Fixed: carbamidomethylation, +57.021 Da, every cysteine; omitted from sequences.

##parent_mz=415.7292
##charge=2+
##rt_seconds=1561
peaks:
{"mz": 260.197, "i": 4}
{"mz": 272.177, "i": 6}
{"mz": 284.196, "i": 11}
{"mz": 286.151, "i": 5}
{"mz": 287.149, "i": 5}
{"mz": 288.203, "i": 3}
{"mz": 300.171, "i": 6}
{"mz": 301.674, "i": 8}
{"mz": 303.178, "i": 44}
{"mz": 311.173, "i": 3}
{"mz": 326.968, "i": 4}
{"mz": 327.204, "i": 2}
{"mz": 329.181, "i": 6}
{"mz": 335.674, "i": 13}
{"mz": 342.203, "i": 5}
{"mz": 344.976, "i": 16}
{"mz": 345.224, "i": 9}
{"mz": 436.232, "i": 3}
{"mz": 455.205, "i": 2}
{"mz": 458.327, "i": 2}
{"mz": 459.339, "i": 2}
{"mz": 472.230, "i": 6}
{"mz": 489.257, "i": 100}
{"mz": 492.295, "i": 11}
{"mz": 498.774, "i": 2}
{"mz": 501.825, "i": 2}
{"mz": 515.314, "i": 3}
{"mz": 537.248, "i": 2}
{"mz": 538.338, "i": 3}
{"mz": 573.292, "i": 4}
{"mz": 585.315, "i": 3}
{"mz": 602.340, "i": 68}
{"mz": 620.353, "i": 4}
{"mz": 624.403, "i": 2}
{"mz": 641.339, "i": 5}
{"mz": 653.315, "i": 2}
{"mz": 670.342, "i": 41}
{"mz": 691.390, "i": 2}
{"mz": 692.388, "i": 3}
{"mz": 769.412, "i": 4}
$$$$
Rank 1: DLLWGAR, 95%
Modifications: none | Intensity explained: 58% | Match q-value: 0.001 | Source protein: Polyketide synthase type I (MXAN_4300, Q1D4E8) | Location: 61-67 | Protein's organism: Myxococcus xanthus
Assignments: 303.178 [y3+] | 489.257 [y4+] | 602.340 [y5+] | 301.674 [y5++] | 342.203 [b3+] | 286.151 [y3-NH3+] | 472.230 [y4-NH3+] | 272.177 [LW-CO internal] | 300.171 [LW internal]
Probable co-eluting peptide: TLKPLAQFGLR [z=3] - 288.203 [y2+] | 345.224 [y3+] | 492.295 [y4+] | 620.353 [y5+] | 691.390 [y6+]

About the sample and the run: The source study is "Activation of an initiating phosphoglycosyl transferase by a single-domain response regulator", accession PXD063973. Sampled organism(s): Myxococcus xanthus DK 1622. Sample details: strain: DK1622 background; material: cells. Cleavage enzyme: trypsin. MS instrument: Orbitrap Exploris 480 | fragmentation: HCD.